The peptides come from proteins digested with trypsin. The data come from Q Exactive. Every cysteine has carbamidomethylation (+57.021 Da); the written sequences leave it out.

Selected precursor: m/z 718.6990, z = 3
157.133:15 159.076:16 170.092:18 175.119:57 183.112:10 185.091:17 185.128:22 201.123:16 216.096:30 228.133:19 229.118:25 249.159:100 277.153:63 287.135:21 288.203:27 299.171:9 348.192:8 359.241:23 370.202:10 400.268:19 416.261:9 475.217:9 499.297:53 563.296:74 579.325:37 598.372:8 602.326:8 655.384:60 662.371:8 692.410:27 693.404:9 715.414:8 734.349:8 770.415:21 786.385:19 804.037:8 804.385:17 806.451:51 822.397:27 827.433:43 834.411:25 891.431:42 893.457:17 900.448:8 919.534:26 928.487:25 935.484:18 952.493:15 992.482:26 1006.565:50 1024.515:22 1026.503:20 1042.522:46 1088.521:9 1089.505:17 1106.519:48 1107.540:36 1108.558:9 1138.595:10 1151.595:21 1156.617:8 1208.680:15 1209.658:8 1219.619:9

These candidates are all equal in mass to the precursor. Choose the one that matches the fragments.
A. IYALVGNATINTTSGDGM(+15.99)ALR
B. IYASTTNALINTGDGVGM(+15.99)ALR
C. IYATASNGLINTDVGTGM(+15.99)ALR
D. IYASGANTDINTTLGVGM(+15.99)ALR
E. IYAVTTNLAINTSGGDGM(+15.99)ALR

Candidate B. The number of matched b and y ions is 6 for A, 14 for B, 7 for C, 7 for D and 6 for E.

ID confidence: firm
Marked peaks: 175.12 is y1; 249.16 is a2; 277.15 is b2; 287.14 is internal TNA; 288.20 is y2; 299.17 is internal NAL; 348.19 is b3; 359.24 is y3; 499.30 is y5-64; 563.30 is y5; 655.38 is y7-64; 662.37 is y6; 770.42 is y8-64; 804.39 is b8-18; 822.40 is b8; 827.43 is y9-64; 834.41 is y8; 891.43 is y9; 928.49 is y10-64; 935.48 is b9; 992.48 is y10; 1042.52 is y11-64; 1088.52 is y11-18; 1089.51 is y11-17; 1106.52 is y11; 1219.62 is y12